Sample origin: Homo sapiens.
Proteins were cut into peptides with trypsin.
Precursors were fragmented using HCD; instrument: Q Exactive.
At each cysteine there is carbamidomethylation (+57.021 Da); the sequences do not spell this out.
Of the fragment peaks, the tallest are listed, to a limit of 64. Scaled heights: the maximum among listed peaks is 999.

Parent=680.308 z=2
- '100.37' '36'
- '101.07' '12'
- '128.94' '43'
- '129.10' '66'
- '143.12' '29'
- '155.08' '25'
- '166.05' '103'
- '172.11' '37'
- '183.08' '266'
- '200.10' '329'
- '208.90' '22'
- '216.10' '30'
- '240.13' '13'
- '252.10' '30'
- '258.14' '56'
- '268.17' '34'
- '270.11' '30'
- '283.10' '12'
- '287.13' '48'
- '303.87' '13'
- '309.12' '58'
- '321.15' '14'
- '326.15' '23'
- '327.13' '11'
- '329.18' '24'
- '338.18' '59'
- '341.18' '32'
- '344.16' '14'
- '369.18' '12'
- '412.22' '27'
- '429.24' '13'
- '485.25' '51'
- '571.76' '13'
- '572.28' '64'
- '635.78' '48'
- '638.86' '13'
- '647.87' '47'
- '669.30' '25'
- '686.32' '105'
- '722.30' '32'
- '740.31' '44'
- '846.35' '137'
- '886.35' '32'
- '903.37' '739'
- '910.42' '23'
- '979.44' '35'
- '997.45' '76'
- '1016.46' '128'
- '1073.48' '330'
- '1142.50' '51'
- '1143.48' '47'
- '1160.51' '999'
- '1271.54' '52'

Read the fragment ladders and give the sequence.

The 2+ precursor at m/z 680.308 corresponds to a neutral mass of 1358.601 Da.

Here is the y series, read from the C-terminus and starting from water plus a proton (19.018):
y2 338.18: +319.16 = possibly R + Y (order not shown)
y3 485.25: +147.07 = F
y4 572.28: +87.03 = S
y5 686.32: +114.04 = N
y6 846.35: +160.03 = C(+57.02)
y7 903.37: +57.02 = G
y8 1016.46: +113.09 = L/I
y9 1073.48: +57.02 = G
y10 1160.51: +87.03 = S
MH+ minus the last y ion: 199.10 = possibly A + Q (order not shown)

From the N-terminus, the b series, with one proton (1.007) as its origin:
b2 200.10: +199.09 = possibly A + Q (order not shown)
b3 287.13: +87.03 = S
b4 344.16: +57.03 = G

Result: {199.09}SGLGCNSF{319.16}, incomplete where a mass is shown. Each L may be isoleucine.

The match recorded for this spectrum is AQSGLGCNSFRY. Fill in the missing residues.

199.09 = AQ (calculated 199.096)
319.16 = RY (calculated 319.164)
Its calculated mass is 1358.604 Da, and the precursor gives 1358.601.

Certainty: 0.99
Assignments:
  101.07 immonium Q
  172.11 a(2)
  183.08 b(2)-NH3
  200.10 b(2)
  216.10 int. QS
  240.13 int. SGL-H2O
  258.14 int. SGL
  270.11 b(3)-NH3
  287.13 b(3)
  321.15 y(2)-NH3
  326.15 b(4)-H2O
  327.13 b(4)-NH3
  338.18 y(2)
  344.16 b(4)
  485.25 y(3)
  571.76 y(10)-H2O(2+)
  572.28 y(4)
  635.78 y(11)-H2O(2+)
  669.30 y(5)-NH3
  686.32 y(5)
  846.35 y(6)
  886.35 y(7)-NH3
  903.37 y(7)
  1016.46 y(8)
  1073.48 y(9)
  1142.50 y(10)-H2O
  1143.48 y(10)-NH3
  1160.51 y(10)
  1271.54 y(11)-NH3